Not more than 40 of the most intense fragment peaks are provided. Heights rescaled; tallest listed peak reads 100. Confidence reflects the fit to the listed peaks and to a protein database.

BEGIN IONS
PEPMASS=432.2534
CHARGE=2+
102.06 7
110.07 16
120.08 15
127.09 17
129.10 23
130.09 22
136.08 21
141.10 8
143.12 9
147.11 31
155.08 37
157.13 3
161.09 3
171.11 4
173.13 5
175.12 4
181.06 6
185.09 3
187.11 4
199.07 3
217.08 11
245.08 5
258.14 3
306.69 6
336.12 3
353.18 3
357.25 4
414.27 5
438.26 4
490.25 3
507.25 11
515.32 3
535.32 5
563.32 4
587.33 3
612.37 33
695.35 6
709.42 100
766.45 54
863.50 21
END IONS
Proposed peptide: PGPPTGPIK - almost certain
PTMs: none | Chemical formula: C40H66N10O11 | Mass error: +1.1 ppm | Intensity explained: 71% | Observed mass: 862.492 Da | Residues whose order the peaks leave open: P7-I8
Assigned peaks: 127.09: a2 | 129.10: y1-18 | 130.09: y1-17 | 147.11: y1 | 155.08: b2 | 306.69: y6^2+ | 353.18: internal GPPT | 357.25: y3 | 414.27: y4 | 507.25: b6 | 515.32: y5 | 563.32: internal PPTGPI | 612.37: y6 | 709.42: y7 | 766.45: y8 | 863.50: p

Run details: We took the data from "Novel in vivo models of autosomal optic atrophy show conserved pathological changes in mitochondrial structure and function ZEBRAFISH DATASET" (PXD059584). Organism(s): Danio rerio. Sample conditions: material: larval heads. Cleavage enzyme: trypsin. Analysis was carried out on Q Exactive. Fragments with a clear isotope pattern were recalculated as singly charged ions.